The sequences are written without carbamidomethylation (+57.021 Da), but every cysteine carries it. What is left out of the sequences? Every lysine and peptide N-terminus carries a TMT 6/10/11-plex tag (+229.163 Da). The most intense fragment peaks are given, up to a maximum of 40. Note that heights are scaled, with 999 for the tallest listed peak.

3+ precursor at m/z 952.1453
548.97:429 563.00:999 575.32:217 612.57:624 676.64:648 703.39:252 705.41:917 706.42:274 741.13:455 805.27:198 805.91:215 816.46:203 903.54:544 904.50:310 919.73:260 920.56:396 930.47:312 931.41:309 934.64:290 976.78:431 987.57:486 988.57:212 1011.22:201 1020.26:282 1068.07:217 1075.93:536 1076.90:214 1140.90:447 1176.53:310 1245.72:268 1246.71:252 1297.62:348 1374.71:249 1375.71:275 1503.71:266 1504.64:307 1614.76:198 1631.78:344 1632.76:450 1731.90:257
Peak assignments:
575.32 y5
703.39 y6
816.46 y7
903.54 y8
1245.72 y11
1374.71 y12
1503.71 y13
1631.78 y14
934.64 y16^2
1075.93 y20^2
705.41 b5
930.47 b8
987.57 b9
563.00 b10^2
612.57 b11^2
676.64 b12^2
805.27 b14^2
919.73 b16^2
976.78 b17^2
1020.26 b18^2
1140.90 b20^2
1176.53 b21^2
1297.62 b23^2
1614.76 y14-NH3
1011.22 b18-H2O^2
741.13 b13^2 or y21^3
706.42 b5 M+1
904.50 y8 M+1
988.57 b9 M+1
1246.71 y11 M+1
1504.64 y13 M+1
Call: SYGPAPGAGHVQEES(fo)NLSLQALESR (0.85) / other (0.15)
Modifications: formylation on S15; Elemental formula: C119[13C]4H193N34[15N]O43; Monoisotopic mass: 2853.4096 Da; Mass error: +1.6 ppm; From protein: Aminoacyl tRNA synthase complex-interacting multifunctional protein 2 (AIMP2, Q13155); Position in protein: 34-58; Species: Homo sapiens; Measured neutral mass: 2853.414 Da

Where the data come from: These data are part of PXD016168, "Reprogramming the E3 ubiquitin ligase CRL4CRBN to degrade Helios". The sample derives from Homo sapiens. Sample details: run type: fraction series; strain: Jurkat; material: cells; health: T-cell acute lymphoblastic leukemia cell line; time: 4 hours; tmt channels: vehicle (DMSO) x3, ALV1 1 µM, ALV2 1 µM; fraction: 7. Digestion protease: trypsin. Instrument: Orbitrap Fusion Lumos; fragmentation: CID. Fragment m/z values are accurate only to about 0.5.